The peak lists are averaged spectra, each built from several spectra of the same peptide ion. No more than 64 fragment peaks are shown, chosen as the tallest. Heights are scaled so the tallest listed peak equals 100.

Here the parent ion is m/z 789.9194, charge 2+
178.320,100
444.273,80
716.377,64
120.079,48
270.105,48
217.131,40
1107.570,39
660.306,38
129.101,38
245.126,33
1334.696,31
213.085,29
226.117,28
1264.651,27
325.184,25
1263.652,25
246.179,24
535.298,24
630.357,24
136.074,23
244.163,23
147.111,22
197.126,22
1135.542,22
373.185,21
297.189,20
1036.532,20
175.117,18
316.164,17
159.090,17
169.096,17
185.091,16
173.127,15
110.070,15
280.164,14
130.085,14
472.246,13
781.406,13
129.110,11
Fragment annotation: 147.111 is y1, 246.179 is y2, 444.273 is y4, 630.357 is y5, 1036.532 is y8, 1107.570 is y9, 1263.652 is y11, 1334.696 is y12, 716.377 is y13++, 245.126 is b2, 316.164 is b3, 373.185 is b4, 472.246 is b5, 1135.542 is b10, 129.101 is y1-H2O, 130.085 is y1-NH3, 217.131 is a2, 781.406 is p-NH3++, 169.096 is internal PA, 226.117 is internal PAG, 325.184 is internal PAGV, 120.079 is imm F, 136.074 is imm Y, 159.090 is imm W, 1264.651 is y11 isotope
Candidate: FPAGVADKYWPTVK (0.99)
Chemical formula: C77H111N17O19
Calculated monoisotopic mass: 1577.8242 Da
Bond coverage: 10 of 13
Stretches of unproven order: D7-Y9, P11-T12

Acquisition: The sample was sourced from Escherichia coli. Tandem mass spectra were obtained by HCD.